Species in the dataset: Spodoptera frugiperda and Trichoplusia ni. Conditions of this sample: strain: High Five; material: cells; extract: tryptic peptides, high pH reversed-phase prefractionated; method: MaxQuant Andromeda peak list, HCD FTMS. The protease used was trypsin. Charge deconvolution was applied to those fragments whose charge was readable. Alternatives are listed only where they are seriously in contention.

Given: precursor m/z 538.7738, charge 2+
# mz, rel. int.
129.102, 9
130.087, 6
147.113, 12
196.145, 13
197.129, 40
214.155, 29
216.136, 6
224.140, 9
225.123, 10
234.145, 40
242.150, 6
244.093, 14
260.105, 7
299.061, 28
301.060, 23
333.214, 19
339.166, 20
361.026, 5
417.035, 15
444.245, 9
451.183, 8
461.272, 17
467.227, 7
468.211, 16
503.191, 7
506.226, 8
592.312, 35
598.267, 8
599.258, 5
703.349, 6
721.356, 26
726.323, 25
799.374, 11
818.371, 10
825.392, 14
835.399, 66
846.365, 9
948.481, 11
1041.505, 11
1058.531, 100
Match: QLNEMQVSK (firm, 99%)
Formula: C44H77N13O16S
Monoisotopic mass: 1075.5332 Da
Intensity explained: 62%
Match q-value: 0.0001
Protein match: Protein argonaute-2-like (LOC113497680, A0A7E5VYF7)
Marked peaks:
| m/z | ion |
|---|---|
| 147.113 | y1+ |
| 234.145 | y2+ |
| 333.214 | y3+ |
| 461.272 | y4+ |
| 592.312 | y5+ |
| 721.356 | y6+ |
| 835.399 | y7+ |
| 948.481 | y8+ |
| 242.150 | b2+ |
| 129.102 | y1-H2O+ |
| 130.087 | y1-NH3+ |
| 216.136 | y2-H2O+ |
| 444.245 | y4-NH3+ |
| 703.349 | y6-H2O+ |
| 818.371 | y7-NH3+ |
| 224.140 | b2-H2O+ |
| 225.123 | b2-NH3+ |
| 339.166 | b3-NH3+ |
| 467.227 | b4-H2O+ |
| 468.211 | b4-NH3+ |
| 598.267 | b5-H2O+ |
| 726.323 | b6-H2O+ |
| 825.392 | b7-H2O+ |
| 214.155 | a2+ |
| 244.093 | int NE |
| 260.105 | int MQ |
| 503.191 | int NEMQ |